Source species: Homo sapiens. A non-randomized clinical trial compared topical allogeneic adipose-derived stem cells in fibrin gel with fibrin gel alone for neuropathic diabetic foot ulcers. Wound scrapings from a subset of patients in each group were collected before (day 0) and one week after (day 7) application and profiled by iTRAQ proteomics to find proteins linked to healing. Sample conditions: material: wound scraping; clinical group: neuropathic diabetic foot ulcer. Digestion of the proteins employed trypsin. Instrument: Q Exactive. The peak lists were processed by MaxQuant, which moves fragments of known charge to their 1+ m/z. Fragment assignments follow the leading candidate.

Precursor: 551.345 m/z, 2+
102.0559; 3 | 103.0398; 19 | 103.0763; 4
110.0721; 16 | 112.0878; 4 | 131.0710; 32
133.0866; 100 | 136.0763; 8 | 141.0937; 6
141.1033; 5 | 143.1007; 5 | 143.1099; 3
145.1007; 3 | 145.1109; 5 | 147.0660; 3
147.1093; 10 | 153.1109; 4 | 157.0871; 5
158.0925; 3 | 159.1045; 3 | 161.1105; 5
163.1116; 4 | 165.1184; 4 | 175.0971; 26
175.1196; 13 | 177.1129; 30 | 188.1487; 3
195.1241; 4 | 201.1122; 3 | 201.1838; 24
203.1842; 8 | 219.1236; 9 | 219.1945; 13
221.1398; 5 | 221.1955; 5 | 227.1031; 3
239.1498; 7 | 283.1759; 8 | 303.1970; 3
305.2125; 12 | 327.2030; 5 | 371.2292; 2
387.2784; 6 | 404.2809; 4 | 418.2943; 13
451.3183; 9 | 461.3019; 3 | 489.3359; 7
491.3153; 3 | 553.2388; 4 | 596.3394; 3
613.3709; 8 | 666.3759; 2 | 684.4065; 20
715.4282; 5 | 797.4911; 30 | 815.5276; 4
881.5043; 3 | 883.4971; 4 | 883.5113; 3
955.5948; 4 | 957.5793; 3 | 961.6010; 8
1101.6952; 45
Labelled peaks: 102.0559 immonium E, 112.0878 immonium R-NH3, 158.0925 y1-NH3, 175.1196 y1, 305.2125 whole tag, 387.2784 y3, 418.2943 b1, 489.3359 b2, 596.3394 y5-NH3, 613.3709 y5, 684.4065 y6, 715.4282 b4, 1101.6952 p
Proposed sequence: (+304.21)-IAPEVLR - doubtful, 15% or (+304.21)-LAPEVLR - doubtful, 15% or (+304.21)-LAPEVIR - doubtful, 15%
Precursor neutral mass: 1100.675 Da